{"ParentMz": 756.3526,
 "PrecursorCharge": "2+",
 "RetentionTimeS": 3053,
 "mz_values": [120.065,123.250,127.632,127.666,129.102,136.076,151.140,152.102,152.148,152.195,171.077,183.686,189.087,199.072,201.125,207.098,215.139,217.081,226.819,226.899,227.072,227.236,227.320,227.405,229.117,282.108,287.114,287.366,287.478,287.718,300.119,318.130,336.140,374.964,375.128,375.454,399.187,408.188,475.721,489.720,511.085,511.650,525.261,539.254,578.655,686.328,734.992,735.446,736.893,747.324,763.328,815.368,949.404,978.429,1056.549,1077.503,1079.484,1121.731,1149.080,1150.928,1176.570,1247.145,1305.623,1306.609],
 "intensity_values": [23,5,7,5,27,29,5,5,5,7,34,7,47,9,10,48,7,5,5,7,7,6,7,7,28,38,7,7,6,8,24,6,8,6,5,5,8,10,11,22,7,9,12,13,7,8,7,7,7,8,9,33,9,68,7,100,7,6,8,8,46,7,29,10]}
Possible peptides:
#1 KWGDAGAEYVVEST | 99%
Mods: none
Theoretical neutral mass: 1510.6940 Da
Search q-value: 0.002
From protein: Glyceraldehyde-3-phosphate dehydrogenase (GAPDH, P04406)
Measured neutral mass: 1510.691 Da
Residues whose order the peaks leave open: K1-A7
Assigned peaks: y1+ (120.065), y2+ (207.098), y3+ (336.140), b7+ (686.328), b8+ (815.368), b8++ (408.188), b9+ (978.429), b9++ (489.720), b10+ (1077.503), b10++ (539.254), b11+ (1176.570), b12+ (1305.623), y2-H2O+ (189.087), y3-H2O+ (318.130), b8-H2O++ (399.187), ES-H2O internal (199.072), VE-CO internal (201.125), ES internal (217.081), VE internal (229.117), Y immonium (136.076)

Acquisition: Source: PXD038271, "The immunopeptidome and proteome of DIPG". Species of origin: Homo sapiens. Sample conditions: strain: SU-DIPG27; material: cultured cells; health: diffuse intrinsic pontine glioma; medium: tumor stem medium; extract: HLA-A2 peptide pull-down (BB7.2); method: Q Exactive Plus, nanoLC-MS/MS DDA. No protease was added before measurement. Dissociation method: HCD.